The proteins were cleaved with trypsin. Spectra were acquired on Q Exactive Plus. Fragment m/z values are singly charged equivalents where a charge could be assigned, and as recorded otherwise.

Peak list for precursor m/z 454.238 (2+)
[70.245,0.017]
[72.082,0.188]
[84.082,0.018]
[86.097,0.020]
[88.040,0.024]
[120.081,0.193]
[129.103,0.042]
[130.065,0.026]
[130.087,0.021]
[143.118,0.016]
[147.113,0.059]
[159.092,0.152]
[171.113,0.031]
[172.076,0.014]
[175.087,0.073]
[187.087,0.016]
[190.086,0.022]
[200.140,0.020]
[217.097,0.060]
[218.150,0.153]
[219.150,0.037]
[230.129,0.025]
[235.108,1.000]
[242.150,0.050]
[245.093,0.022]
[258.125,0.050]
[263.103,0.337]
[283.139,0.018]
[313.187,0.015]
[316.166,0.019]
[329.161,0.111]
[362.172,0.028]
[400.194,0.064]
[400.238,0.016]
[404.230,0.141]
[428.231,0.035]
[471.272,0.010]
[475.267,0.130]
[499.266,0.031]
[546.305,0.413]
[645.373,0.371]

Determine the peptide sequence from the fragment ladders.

The neutral mass of the precursor (m/z 454.238, 2+) is 906.461 Da.

The y ions, taken from the C-terminus, build up from water plus a proton (19.018):
y1 147.113: +128.095 = K
y2 218.150: +71.037 = A
y3 404.230: +186.080 = W
y4 475.267: +71.037 = A
y5 546.305: +71.038 = A
y6 645.373: +99.068 = V
Going from the last y ion to the whole peptide (MH+): 262.10 = perhaps D + F, or M + M (order unknown)

b ladder (N-terminus first), start = proton (1.007):
b2 263.103: +262.096 = perhaps D + F, or M + M (order unknown)
b3 362.172: +99.069 = V

Result: [262.096]VAAWAK, incomplete where a mass is shown.

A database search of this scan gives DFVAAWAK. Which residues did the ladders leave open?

DF accounts for the 262.096 gap (calc. 262.095).
Peptide mass: 906.460 Da (calculated).

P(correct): 0.99
Assignments:
147.113 → y1
218.150 → y2
404.230 → y3
475.267 → y4
546.305 → y5
645.373 → y6
263.103 → b2
362.172 → b3
129.103 → y1-H2O
130.087 → y1-NH3
200.140 → y2-H2O
245.093 → b2-H2O
88.040 → a1
235.108 → a2
143.118 → internal VA-CO
171.113 → internal VA
230.129 → internal AW-CO
242.150 → internal VAA
258.125 → internal AW
329.161 → internal AAW
428.231 → internal VAAW
72.082 → imm. V
84.082 → imm. K-NH3
120.081 → imm. F
159.092 → imm. W